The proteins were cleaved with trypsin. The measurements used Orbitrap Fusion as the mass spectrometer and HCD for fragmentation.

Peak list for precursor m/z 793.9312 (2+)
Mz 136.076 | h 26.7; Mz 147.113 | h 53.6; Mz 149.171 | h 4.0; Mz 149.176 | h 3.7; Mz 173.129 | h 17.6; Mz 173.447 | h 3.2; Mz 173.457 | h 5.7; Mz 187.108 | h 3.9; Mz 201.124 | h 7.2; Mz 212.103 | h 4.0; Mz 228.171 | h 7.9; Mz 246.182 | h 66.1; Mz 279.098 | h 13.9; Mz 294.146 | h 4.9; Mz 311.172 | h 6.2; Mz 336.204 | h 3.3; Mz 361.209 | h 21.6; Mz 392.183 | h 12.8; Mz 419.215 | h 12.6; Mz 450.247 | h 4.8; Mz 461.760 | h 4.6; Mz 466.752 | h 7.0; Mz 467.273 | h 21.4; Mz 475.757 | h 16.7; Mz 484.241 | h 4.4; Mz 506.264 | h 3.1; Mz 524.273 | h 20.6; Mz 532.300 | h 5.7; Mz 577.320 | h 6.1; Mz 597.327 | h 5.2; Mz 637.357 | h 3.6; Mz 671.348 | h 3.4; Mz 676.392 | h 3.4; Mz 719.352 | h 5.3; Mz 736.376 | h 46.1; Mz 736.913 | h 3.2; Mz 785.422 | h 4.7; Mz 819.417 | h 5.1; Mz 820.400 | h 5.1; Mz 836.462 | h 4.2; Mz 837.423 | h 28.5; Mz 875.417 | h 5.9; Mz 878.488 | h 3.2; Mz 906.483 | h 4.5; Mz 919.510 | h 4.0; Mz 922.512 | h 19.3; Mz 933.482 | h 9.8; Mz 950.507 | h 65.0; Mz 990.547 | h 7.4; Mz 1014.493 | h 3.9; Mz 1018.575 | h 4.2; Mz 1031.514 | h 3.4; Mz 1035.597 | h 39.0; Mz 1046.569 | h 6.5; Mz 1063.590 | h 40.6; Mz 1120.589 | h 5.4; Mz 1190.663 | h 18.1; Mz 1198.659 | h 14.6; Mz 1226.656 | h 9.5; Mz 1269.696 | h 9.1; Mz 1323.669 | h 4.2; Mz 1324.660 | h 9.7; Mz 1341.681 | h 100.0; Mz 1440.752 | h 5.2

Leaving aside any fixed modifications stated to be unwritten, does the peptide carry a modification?
Modifications to report: none.

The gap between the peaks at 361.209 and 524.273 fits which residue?
A residue mass of 163.063, that of tyrosine (Y), matches the observed gap of 163.064.

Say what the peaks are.
b12 (1341.68), y2 (246.18), b9 (950.51), y1 (147.11), b7 (736.38), b10 (1063.59), a10 (1035.60), b8 (837.42), imm Y (136.08), y3 (361.21), b4 (467.27), y4 (524.27), a9 (922.51), b9++ (475.76), a11 (1198.66), int YD (279.10), int IYD (392.18), b8++ (419.22), b9-NH3 (933.48), b12-NH3 (1324.66), b11 (1226.66), y2-H2O (228.17), b9-H2O++ (466.75), b10-NH3 (1046.57), b3 (311.17), b10++ (532.30), y10 (1120.59), b7-NH3 (719.35), int PGDTLI (597.33), b13 (1440.75), b8-NH3 (820.40), b8-H2O (819.42), b3-NH3 (294.15), b4-NH3 (450.25), precursor-NH3++ (785.42), int PGDTL (484.24), b12-H2O (1323.67), b2 (212.10), y5 (637.36), b12++ (671.35), y13++ (736.91), y4-H2O (506.26)

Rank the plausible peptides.
NPVRPGDTLIYDVK (confidence 99%)

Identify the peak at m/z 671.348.
m/z 671.348 represents b12++, namely the first 12 residues (NPVRPGDTLIYD), charge 2+.